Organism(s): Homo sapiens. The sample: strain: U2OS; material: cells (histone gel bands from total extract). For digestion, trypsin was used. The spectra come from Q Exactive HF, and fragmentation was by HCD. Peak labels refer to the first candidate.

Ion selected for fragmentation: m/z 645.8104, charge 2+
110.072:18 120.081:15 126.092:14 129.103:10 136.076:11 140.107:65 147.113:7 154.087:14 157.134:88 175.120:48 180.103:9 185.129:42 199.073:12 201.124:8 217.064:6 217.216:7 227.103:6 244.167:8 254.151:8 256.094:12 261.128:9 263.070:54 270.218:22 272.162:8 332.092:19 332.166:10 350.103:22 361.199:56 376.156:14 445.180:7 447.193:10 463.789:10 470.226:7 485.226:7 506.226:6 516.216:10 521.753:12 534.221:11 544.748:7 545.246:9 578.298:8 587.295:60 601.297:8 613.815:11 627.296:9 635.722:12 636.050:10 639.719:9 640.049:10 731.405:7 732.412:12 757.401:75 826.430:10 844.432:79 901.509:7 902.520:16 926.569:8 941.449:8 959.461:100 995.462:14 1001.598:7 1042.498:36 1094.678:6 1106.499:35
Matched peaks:
m/z 157.134: a2
m/z 175.120: y1
m/z 185.129: b2
m/z 201.124: SL internal
m/z 227.103: PE internal
m/z 261.128: LM(+15.99) internal
m/z 263.070: M(+15.99)D internal
m/z 332.092: M(+15.99)DS-18 internal
m/z 332.166: b3
m/z 350.103: M(+15.99)DS internal
m/z 361.199: y2
m/z 376.156: LM(+15.99)D internal
m/z 447.193: b4
m/z 470.226: b5-64
m/z 506.226: a5
m/z 516.216: b5-18
m/z 534.221: b5
m/z 544.748: y9-18^2
m/z 545.246: y9-18^2+i
m/z 587.295: y4
m/z 613.815: parent-64^2
m/z 627.296: y5-17
m/z 757.401: y6
m/z 826.430: y7-18
m/z 844.432: y7
m/z 941.449: y8-18
m/z 959.461: y8
m/z 1042.498: y9-64
m/z 1106.499: y9
Top candidate: ALM(+15.99)DSLGPEWR [99%]
Formula: C56H87N15O18S | Monoisotopic mass: 1289.6074 Da | Precursor mass error: -0.9 ppm | Backbone bonds with an ion: 7 of 10 | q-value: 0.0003